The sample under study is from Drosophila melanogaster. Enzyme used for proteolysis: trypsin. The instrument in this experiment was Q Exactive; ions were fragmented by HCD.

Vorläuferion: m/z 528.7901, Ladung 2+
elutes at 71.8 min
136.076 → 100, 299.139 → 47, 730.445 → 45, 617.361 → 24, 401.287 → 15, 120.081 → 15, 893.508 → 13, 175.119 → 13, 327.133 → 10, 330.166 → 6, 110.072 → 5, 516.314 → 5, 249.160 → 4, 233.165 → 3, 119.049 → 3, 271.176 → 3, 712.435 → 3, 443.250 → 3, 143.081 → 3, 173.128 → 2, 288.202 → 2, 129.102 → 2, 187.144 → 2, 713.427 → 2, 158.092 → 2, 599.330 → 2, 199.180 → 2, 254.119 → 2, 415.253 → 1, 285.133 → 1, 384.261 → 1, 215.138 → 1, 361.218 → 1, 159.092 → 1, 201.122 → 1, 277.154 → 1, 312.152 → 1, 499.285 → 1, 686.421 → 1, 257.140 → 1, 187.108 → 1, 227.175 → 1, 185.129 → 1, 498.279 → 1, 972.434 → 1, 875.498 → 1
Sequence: YYLTDLIR (prob. 99%)
Formula: C50H77N11O14
Theoretical neutral mass: 1055.5651 Da
Share of listed intensity explained: 85%
Cleavages seen: 7 of 7
Protein match: Nucleolar complex protein 2 (Noc2, Q9VIF0)
Location: 269-276
Residues the ladder does not order: none
Matched peaks: 136.076: Y immonium; 299.139: a2; 730.445: y6; 617.361: y5; 401.287: y3; 893.508: y7; 175.119: y1; 327.133: b2; 330.166: LTD internal; 516.314: y4; 249.160: YL-CO internal; 271.176: y2-NH3; 712.435: y6-H2O; 443.250: LTDL internal; 288.202: y2; 187.144: LT-CO internal; 158.092: y1-NH3; 199.180: LI-CO internal; 384.261: y3-NH3; 215.138: LT internal; 277.154: YL internal; 499.285: y4-NH3; 227.175: LI internal; 875.498: y7-H2O